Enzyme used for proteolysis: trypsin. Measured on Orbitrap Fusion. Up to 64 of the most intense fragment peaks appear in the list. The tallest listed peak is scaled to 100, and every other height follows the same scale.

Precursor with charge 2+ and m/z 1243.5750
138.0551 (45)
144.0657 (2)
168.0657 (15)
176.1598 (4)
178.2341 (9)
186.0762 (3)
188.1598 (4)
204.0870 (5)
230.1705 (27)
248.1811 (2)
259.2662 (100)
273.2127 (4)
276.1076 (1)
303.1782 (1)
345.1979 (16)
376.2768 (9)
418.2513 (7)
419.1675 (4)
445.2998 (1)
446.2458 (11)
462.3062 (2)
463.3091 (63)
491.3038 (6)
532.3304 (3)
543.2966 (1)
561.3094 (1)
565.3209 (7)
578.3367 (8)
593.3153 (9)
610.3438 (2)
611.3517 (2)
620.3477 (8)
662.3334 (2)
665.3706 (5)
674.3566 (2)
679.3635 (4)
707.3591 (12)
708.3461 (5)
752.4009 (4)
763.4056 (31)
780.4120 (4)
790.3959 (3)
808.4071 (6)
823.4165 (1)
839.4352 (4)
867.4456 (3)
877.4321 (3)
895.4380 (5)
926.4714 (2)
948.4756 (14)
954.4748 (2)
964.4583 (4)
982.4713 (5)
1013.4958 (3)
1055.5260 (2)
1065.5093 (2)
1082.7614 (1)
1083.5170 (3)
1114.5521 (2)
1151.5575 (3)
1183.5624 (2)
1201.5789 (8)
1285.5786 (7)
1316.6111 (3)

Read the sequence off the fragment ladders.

A precursor at m/z 1243.5750 with charge 2+ means a neutral mass of 2485.135 Da.

y series read C-terminus first; origin at water plus a proton (19.018):
y1 376.2768: +357.2590 = K(+229.16)
y2 463.3091: +87.0323 = S
y3 578.3367: +115.0276 = possibly D
y4 665.3706: +87.0339 = S
y5 752.4009: +87.0303 = S
y6 839.4352: +87.0343 = S
y7 926.4714: +87.0362 = S
y8 1013.4958: +87.0244 = S
y9 1114.5521: +101.0563 = T
y10 1201.5789: +87.0268 = S
y11 1316.6111: +115.0322 = possibly D
From: last y ion; to: whole peptide (MH+); difference: 1169.53 = a gap (residues unknown)

b ladder, read from the N-terminal end, beginning with a proton (1.007):
b1 345.1979: +344.1906 = D with the terminal +229.16
b2 446.2458: +101.0479 = T
b3 593.3153: +147.0695 = F
b4 707.3591: +114.0438 = N
b5 808.4071: +101.0480 = T
b6 895.4380: +87.0309 = S
b7 982.4713: +87.0333 = S
b8 1083.5170: +101.0457 = T
b10 1285.5786: +202.0616 = a gap, perhaps A + M, or D + S

Between the cleavages of b 1083.5170 and y 1316.6111, by the precursor mass: 87.02 = S

Result: (tmt)-DTFNTSSTS[115.0322 Da]STSSSSS[115.0276 Da]SK(tmt), incomplete where a mass is shown.

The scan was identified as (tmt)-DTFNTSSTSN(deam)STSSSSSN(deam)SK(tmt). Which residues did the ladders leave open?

115.0322 Da is N(deam), whose residues add up to 115.027.
115.0276 Da is N(deam), whose residues add up to 115.027.
Total: 2485.135 Da calculated, 2485.135 Da from the precursor.

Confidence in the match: very high
Annotation: {"y1+": 376.2768, "y2+": 463.3091, "y3+": 578.3367, "y4+": 665.3706, "y5+": 752.4009, "y6+": 839.4352, "y7+": 926.4714, "y8+": 1013.4958, "y9+": 1114.5521, "y10+": 1201.5789, "y11+": 1316.6111, "b1+": 345.1979, "b2+": 446.2458, "b3+": 593.3153, "b4+": 707.3591, "b5+": 808.4071, "b6+": 895.4380, "b7+": 982.4713, "b8+": 1083.5170, "b10+": 1285.5786, "y2-H2O+": 445.2998, "y3-NH3+": 561.3094, "y10-H2O+": 1183.5624, "b5-H2O+": 790.3959, "b6-H2O+": 877.4321, "b7-H2O+": 964.4583, "b8-H2O+": 1065.5093, "a2+": 418.2513, "a3+": 565.3209, "a4+": 679.3635, "a5+": 780.4120, "a6+": 867.4456, "a7+": 954.4748, "a8+": 1055.5260, "tag ion": 230.1705}